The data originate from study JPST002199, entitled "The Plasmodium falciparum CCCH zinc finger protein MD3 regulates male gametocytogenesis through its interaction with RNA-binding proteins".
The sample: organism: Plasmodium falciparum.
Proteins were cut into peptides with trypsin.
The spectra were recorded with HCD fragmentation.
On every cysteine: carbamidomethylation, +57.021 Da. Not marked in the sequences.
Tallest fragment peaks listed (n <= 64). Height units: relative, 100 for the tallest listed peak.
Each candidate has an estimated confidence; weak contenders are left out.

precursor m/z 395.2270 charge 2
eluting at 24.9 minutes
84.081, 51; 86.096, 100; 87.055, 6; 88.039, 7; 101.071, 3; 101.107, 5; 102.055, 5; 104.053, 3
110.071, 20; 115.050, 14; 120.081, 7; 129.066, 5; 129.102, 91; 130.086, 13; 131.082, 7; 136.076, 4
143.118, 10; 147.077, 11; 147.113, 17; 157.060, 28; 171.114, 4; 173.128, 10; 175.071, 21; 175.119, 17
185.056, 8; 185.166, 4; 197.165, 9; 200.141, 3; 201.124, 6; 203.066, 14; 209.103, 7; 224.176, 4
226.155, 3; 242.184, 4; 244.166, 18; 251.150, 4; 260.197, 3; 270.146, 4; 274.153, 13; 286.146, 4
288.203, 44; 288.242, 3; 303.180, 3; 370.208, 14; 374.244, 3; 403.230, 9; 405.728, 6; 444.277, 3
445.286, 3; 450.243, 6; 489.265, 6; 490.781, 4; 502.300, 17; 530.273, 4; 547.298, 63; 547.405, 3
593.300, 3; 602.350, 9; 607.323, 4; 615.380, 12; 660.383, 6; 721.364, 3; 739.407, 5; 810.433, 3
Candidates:
  SSIVDIR (possible)
  SSLVDIR (possible)
Peaks accounted for, assuming the first:
* 86.096 = imm(L/I)
* 288.203 = y2
* 157.060 = b2-18
* 175.071 = b2
* 502.300 = y4
* 175.119 = y1
* 615.380 = y5
* 147.077 = a2
* 403.230 = y3
* 88.039 = imm(D)
* 270.146 = b3-18